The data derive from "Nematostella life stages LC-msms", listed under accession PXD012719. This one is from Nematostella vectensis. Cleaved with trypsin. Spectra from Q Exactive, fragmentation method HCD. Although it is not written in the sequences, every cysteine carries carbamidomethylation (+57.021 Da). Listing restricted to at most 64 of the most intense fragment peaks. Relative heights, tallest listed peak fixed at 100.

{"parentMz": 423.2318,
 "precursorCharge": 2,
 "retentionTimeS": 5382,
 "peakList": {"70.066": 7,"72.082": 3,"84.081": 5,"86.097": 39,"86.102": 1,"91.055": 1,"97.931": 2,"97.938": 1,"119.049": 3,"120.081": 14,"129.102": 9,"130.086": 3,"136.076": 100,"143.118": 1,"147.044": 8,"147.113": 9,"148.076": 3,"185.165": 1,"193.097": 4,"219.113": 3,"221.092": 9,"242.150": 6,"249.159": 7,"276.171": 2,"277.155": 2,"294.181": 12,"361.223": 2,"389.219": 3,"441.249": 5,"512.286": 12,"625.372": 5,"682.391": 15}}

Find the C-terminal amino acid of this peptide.
Lysine, symbol K.

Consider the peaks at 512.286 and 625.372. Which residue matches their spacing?
The gap amounts to 113.086; the matching residue is leucine or isoleucine (L/I) at residue mass 113.084.

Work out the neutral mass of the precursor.
844.449 Da. Working: subtract the proton mass 1.00728 from the m/z, then multiply by 2.

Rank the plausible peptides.
YGIAFFK (99%)

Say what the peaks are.
136.076 = Imm-Y | 86.097 = Imm-L/I | 682.391 = y6 | 120.081 = Imm-F | 294.181 = y2 | 512.286 = y4 | 129.102 = y1-H2O | 147.113 = y1 | 221.092 = b2 | 242.150 = int(GIA) | 441.249 = y3 | 625.372 = y5 | 84.081 = Imm-K-NH3 | 193.097 = a2 | 389.219 = int(GIAF) | 219.113 = int(AF) | 130.086 = y1-NH3 | 276.171 = y2-H2O | 277.155 = y2-NH3

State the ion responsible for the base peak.
m/z: 136.076 | Ion: Imm-Y | Description: the immonium ion of tyrosine